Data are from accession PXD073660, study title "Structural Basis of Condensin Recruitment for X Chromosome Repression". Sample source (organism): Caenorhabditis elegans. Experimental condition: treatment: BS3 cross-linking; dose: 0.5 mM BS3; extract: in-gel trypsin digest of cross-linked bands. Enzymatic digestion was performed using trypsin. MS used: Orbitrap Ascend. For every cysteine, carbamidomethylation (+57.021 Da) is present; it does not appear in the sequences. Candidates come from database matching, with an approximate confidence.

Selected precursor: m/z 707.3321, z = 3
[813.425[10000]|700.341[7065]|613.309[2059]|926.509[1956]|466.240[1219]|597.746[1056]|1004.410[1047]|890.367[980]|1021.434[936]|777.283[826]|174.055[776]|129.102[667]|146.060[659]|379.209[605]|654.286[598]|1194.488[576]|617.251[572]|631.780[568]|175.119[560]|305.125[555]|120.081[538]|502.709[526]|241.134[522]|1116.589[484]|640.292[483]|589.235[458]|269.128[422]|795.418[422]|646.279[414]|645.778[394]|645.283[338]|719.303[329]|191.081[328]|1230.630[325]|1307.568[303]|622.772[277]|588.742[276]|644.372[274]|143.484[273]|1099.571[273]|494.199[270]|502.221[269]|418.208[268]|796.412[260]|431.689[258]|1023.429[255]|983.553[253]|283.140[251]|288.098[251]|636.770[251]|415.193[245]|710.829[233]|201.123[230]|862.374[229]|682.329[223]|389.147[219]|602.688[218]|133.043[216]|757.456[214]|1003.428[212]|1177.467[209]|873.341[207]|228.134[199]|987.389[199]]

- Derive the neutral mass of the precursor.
  The neutral mass is 2118.974 Da, from (m/z − 1.00728) × 3.

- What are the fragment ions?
  175.119: y1 +R
379.209: y3 +GF
466.240: y4 +S
613.309: y5 +F
700.341: y6 +S
813.425: y7 +L
926.509: y8 +L
1116.589: y9 +W(+3.99)
1230.630: y10 +N
415.193: b4
502.221: b5 +S
617.251: b6 +D
777.283: b7 +C
389.147: b7++
890.367: b8 +L
1004.410: b9 +N
502.709: b9++
1194.488: b10 +W(+3.99)
597.746: b10++
1307.568: b11 +L
654.286: b11++
710.829: b12++ +L
682.329: y6-H2O
795.418: y7-H2O
283.140: b3-NH3
873.341: b8-NH3
987.389: b9-NH3
494.199: b9-NH3++
1177.467: b10-NH3
588.742: b10-H2O++
589.235: b10-NH3++
645.283: b11-H2O++
645.778: b11-NH3++
862.374: a8
201.123: internal LS
228.134: internal LN
305.125: internal NW(+3.99)
418.208: internal LNW(+3.99)
120.081: immonium F
133.043: immonium C(cam)
646.279: b11-NH3++ iso1

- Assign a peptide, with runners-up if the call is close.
  GNKDSDCLNW(+3.99)LLSFSGFR
Match probability: 90%
Other contenders: none